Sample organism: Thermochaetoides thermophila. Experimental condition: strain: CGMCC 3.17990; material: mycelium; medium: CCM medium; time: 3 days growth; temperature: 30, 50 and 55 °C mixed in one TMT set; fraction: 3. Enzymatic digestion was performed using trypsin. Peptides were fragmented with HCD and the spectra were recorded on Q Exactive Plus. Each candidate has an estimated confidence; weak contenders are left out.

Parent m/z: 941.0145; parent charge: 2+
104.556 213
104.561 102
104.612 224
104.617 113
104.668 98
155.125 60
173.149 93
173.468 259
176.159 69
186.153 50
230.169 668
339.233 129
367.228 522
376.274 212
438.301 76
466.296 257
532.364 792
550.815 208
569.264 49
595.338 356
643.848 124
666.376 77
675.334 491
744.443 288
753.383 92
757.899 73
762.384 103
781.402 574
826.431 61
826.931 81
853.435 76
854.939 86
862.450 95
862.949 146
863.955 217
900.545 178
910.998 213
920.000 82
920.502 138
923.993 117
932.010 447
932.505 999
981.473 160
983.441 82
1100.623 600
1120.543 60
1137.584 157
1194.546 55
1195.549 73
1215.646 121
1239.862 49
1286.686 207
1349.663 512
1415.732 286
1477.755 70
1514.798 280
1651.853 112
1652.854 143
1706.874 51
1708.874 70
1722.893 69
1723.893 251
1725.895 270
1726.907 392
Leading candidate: (tmt)-HVEADAERPDGVK(tmt) (0.99)
Modifications: a TMT 6/10/11-plex tag on the N-terminus and a TMT 6/10/11-plex tag on K13 | Chemical formula: C75[13C]8H135N21[15N]2O26 | Calculated mass: 1880.0158 Da | Intensity explained: 66% | Cleavages seen: 9 of 12 | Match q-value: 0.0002 | Source protein: Phosphomannomutase (CTHT_0053830, G0SBJ8) | Taxon: Chaetomium thermophilum | Residues the ladder does not order: A6-E7, P9-D10, G11-V12
Fragment annotation:
376.274  y1
532.364  y3
744.443  y5
900.545  y6
1100.623  y8
550.815  y8++
1215.646  y9
1286.686  y10
643.848  y10++
1415.732  y11
1514.798  y12
757.899  y12++
367.228  b1
466.296  b2
595.338  b3
666.376  b4
781.402  b5
981.473  b7
1137.584  b8
1349.663  b10
675.334  b10++
753.383  b12++
339.233  a1
438.301  a2
932.010  prec-H2O++
932.505  prec-NH3++
230.169  intact tag